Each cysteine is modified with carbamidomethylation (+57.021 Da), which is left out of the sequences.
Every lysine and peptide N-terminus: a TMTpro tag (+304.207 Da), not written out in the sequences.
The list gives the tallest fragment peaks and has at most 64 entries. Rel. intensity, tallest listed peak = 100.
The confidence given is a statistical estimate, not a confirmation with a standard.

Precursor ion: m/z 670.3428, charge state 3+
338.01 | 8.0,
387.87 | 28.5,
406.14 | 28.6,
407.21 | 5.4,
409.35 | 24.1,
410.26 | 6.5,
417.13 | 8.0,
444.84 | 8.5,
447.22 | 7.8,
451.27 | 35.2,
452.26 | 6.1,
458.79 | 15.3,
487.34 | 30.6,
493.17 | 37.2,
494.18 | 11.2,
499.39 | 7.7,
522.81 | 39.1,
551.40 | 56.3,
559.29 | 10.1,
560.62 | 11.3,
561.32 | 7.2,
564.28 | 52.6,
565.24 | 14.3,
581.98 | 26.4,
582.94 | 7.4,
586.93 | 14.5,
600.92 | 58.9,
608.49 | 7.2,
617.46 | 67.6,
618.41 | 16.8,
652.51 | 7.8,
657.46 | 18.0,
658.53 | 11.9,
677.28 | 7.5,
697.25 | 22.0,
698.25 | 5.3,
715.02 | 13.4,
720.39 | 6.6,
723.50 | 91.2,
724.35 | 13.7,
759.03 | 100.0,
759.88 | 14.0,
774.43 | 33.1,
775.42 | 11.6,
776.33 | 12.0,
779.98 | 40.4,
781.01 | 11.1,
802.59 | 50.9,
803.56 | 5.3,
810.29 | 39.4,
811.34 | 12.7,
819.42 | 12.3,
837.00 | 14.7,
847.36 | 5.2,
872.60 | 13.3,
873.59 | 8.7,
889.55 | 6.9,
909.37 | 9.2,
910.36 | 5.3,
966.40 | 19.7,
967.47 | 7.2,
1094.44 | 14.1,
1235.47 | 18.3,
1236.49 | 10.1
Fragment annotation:
406.14 y3
493.17 y4
564.28 y5
677.28 y6
776.33 y7
847.36 y8
1235.47 y12
447.22 b2
774.43 b5
581.98 b9^2
617.46 b10^2
723.50 b12^2
759.03 b13^2
802.59 b14^2
499.39 b8-18^2
608.49 b10-18^2
407.21 y3 13C
494.18 y4 13C
565.24 y5 13C
775.42 b5 13C
1236.49 y12 13C
Rank 1: AAPDDPSGFAVLASCAR
Confidence: 0.99
Chemical formula: C80[13C]7H138N22[15N]2O28S | Monoisotopic mass: 2008.0009 Da | Matched intensity: 46% | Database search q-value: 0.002 | Protein: Sedoheptulokinase (SHPK, Q9UHJ6) | Species: Homo sapiens | Order not shown by the fragments: A1-A2, P3-D5, P6-F9, C15-R17

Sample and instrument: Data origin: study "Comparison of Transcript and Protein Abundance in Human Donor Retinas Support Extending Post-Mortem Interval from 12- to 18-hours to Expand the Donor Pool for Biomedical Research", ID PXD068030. Species of origin: Homo sapiens. Conditions of this sample: material: retina (macular punch inferior to fovea); mixed in multiplex: post-mortem interval 12 h and 18 h, 7 donors; fraction: high pH fraction 22% acetonitrile. Digestion was done with trypsin. How were the spectra acquired? On Orbitrap Eclipse, using CID. Fragment masses are of low resolution, good to about 0.5 m/z.